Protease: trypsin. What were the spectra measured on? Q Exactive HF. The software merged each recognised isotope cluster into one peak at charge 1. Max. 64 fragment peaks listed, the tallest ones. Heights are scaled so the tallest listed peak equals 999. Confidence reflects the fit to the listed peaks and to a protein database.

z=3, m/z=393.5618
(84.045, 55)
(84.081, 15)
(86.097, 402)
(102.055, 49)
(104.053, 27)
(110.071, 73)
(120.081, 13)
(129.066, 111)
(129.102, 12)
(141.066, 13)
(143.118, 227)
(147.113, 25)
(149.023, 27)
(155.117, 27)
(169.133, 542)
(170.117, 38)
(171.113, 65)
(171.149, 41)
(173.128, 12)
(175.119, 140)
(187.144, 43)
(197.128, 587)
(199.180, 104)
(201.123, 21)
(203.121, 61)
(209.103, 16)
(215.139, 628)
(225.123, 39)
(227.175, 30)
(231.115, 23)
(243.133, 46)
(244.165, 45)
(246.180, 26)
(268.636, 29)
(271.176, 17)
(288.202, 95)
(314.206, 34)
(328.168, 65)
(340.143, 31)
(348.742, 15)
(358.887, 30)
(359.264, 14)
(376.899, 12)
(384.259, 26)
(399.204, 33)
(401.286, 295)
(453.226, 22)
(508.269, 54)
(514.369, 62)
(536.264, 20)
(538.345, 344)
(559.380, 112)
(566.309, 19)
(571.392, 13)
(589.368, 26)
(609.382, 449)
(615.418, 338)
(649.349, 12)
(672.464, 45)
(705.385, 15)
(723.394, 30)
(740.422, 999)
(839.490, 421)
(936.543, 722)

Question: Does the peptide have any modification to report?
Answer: Negative.

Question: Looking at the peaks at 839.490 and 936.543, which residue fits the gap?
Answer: The peaks are 97.053 apart, matching proline (P) with residue mass 97.053.

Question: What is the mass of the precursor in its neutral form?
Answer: Subtract 1.00728 from the m/z and multiply the result by 3: 1177.664 Da.

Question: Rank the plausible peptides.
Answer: EIPVMAHLLR
Confidence: 99%

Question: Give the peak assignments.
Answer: 175.119 = y1; 288.202 = y2; 401.286 = y3; 538.345 = y4; 609.382 = y5; 740.422 = y6; 839.490 = y7; 936.543 = y8; 243.133 = b2; 271.176 = y2-NH3; 384.259 = y3-NH3; 723.394 = y6-NH3; 225.123 = b2-H2O; 102.055 = a1; 215.139 = a2; 169.133 = internal PV-CO; 197.128 = internal PV; 199.180 = internal LL-CO; 203.121 = internal VM-CO; 209.103 = internal AH; 227.175 = internal LL; 231.115 = internal VM; 328.168 = internal PVM; 340.143 = internal MAH; 399.204 = internal PVMA; 453.226 = internal MAHL; 536.264 = internal PVMAH; 649.349 = internal PVMAHL; 84.045 = imm. E-H2O; 86.097 = imm. L/I; 104.053 = imm. M; 110.071 = imm. H